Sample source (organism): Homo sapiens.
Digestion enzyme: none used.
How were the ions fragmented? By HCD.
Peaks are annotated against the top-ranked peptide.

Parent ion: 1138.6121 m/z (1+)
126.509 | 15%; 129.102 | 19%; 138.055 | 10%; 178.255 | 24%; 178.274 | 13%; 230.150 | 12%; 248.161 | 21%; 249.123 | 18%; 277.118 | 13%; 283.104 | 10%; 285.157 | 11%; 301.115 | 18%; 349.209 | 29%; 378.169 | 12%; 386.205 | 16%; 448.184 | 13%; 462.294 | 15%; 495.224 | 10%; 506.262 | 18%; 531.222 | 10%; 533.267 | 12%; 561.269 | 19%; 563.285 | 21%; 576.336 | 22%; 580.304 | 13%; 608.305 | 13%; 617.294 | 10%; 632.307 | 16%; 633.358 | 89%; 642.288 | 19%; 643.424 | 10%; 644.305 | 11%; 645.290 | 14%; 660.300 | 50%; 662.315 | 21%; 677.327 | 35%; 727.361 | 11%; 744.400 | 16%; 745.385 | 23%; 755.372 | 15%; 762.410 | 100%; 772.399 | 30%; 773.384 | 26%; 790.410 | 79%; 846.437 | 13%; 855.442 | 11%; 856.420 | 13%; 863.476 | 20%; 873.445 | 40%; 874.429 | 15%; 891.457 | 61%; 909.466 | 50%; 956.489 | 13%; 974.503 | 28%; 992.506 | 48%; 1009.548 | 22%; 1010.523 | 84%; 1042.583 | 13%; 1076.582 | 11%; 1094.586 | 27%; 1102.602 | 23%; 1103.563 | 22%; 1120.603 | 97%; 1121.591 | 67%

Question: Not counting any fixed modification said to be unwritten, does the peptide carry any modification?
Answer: No reportable modification.

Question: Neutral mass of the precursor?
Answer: 1137.605 Da = 1 × (m/z − 1.00728).

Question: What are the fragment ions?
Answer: 129.102 = y1-H2O | 230.150 = b2 | 248.161 = y2 | 249.123 = int. TF | 277.118 = int. FE | 283.104 = int. EGN-H2O | 285.157 = int. GNL | 301.115 = int. EGN | 349.209 = y3 | 378.169 = int. TFE | 386.205 = int. GNLT | 448.184 = int. FEGN | 462.294 = y4 | 506.262 = b4 | 563.285 = b5 | 576.336 = y5 | 633.358 = y6 | 660.300 = b6-NH3 | 677.327 = b6 | 772.399 = b7-H2O | 773.384 = b7-NH3 | 790.410 = b7 | 873.445 = b8-H2O | 874.429 = b8-NH3 | 891.457 = b8 | 909.466 = y8 | 974.503 = b9-H2O | 992.506 = b9 | 1010.523 = y9 | 1120.603 = precursor-H2O | 1121.591 = precursor-NH3

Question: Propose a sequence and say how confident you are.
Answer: KTFEGNLTTK (0.99)

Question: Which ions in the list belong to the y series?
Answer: y2, y3, y4, y5, y6, y8 and y9.